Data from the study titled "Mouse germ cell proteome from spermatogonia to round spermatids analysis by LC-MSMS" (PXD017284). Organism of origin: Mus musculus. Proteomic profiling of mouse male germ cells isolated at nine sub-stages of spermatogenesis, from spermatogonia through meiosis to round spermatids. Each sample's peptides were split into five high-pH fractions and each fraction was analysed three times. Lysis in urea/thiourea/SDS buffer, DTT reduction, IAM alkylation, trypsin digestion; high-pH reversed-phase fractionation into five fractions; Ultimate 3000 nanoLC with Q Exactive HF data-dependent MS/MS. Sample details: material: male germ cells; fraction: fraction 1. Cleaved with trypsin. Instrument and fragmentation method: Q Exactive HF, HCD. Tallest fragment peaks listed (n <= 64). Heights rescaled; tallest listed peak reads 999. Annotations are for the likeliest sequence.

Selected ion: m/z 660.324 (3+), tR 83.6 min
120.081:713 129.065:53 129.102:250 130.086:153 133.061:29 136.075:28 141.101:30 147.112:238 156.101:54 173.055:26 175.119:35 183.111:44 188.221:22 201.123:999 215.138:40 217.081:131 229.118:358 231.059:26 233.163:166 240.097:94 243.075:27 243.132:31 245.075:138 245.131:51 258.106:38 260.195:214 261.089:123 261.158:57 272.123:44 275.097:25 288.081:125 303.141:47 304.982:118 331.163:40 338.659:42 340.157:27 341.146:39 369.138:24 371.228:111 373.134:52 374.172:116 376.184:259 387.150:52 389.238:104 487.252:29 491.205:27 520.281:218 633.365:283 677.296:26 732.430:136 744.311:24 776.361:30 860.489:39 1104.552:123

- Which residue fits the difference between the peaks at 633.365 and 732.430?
  Gap of 99.065 observed, consistent with residue mass 99.068 for valine (V).

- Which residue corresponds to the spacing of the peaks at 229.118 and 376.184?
  Between the peaks lies a gap of 147.066, matching phenylalanine (F), for which the residue mass is 147.068.

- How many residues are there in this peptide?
  The peptide has 17 residues.

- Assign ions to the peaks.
  147.112 -> y1 +K; 260.195 -> y2 +L; 389.238 -> y3 +E; 520.281 -> y4 +M; 633.365 -> y5 +L; 732.430 -> y6 +V; 860.489 -> y7 +Q; 1104.552 -> y9 +DE; 229.118 -> b2 +DI; 376.184 -> b3 +F; 776.361 -> b7; 129.102 -> y1-H2O; 130.086 -> y1-NH3; 371.228 -> y3-H2O; 201.123 -> a2; 173.055 -> internal DG; 215.138 -> internal EL-CO; 217.081 -> internal DE-CO; 231.059 -> internal DD; 233.163 -> internal IF-CO; 240.097 -> internal EQ-H2O; 243.132 -> internal EL; 245.075 -> internal DE; 245.131 -> internal LM; 258.106 -> internal EQ; 261.089 -> internal ME; 261.158 -> internal IF; 272.123 -> internal DGV; 288.081 -> internal DDG; 373.134 -> internal DEQ; 374.172 -> internal LME; 387.150 -> internal DDGV; 120.081 -> Imm-F

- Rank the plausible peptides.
  DIFLDDGVDEQVLMELK
P(correct): 99%